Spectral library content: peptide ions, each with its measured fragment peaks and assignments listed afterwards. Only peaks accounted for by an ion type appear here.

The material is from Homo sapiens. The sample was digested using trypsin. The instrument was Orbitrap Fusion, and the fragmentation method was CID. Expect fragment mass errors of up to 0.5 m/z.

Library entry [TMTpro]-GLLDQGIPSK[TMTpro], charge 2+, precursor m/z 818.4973
451.3 16 y1
588.4 10 b3
635.4 100 y3
636.4 18 y3 13C
703.4 42 b4
704.4 12 b4 13C
805.6 11 y5
831.5 8 b5
871.5 19 b6-17
872.6 13 b6-17 13C
888.6 16 b6
916.5 12 y6-17
933.6 15 y6
934.6 8 y6 13C
973.7 12 a7
1001.6 83 b7
1002.6 23 b7 13C
1048.6 10 y7
Match confidence: 99%

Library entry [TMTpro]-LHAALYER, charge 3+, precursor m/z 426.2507
175.1 5 y1
278.2 100 b2(2+)
313.8 69 b3(2+)
349.4 58 b4(2+)
390.3 6 a1
405.8 24 b5(2+)
418.3 38 b1
419.3 7 b1 13C
420.3 17 prec-18(3+)
467.2 23 y3
468.3 6 y3 13C
552.1 17 b7(2+)
555.4 12 b2
580.4 34 y4
581.3 10 y4 13C
651.3 40 y5
652.3 13 y5 13C
722.5 25 y6
723.4 11 y6 13C
Match confidence: 99%